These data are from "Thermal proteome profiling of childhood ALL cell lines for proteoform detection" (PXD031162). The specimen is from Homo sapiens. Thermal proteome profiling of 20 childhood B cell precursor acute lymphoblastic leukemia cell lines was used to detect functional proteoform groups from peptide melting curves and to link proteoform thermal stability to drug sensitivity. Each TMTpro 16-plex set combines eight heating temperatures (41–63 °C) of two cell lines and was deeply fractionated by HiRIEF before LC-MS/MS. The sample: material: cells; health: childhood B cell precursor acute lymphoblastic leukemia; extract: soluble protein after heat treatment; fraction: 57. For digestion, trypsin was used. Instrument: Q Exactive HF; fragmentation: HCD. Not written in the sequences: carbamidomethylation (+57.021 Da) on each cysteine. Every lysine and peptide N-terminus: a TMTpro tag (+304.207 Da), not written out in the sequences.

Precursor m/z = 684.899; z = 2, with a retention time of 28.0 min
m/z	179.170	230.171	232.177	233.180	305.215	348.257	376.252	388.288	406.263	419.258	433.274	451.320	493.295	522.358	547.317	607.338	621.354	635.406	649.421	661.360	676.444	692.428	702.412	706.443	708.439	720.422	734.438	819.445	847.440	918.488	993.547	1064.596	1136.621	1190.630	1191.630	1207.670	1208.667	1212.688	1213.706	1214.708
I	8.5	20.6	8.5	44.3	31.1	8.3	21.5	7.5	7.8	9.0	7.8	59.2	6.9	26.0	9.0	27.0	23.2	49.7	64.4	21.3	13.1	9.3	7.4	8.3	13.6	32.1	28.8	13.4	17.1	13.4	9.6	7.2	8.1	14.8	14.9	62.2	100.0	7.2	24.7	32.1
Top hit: AGNNWAK
ID confidence: 99%
Mods: only the fixed ones
Molecular formula: C49[13C]14H99N13[15N]4O16
Monoisotopic mass: 1367.7807 Da
Bond coverage: 6 of 6
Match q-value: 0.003
Observed mass: 1367.783 Da
Specificity: one end was not made by the enzyme
Peak assignments: 305.215 (cleaved tag), 348.257 (a1), 376.252 (b1), 433.274 (b2), 451.320 (y1), 522.358 (y2), 547.317 (b3), 661.360 (b4), 708.439 (y3), 819.445 (a5), 847.440 (b5), 993.547 (y6)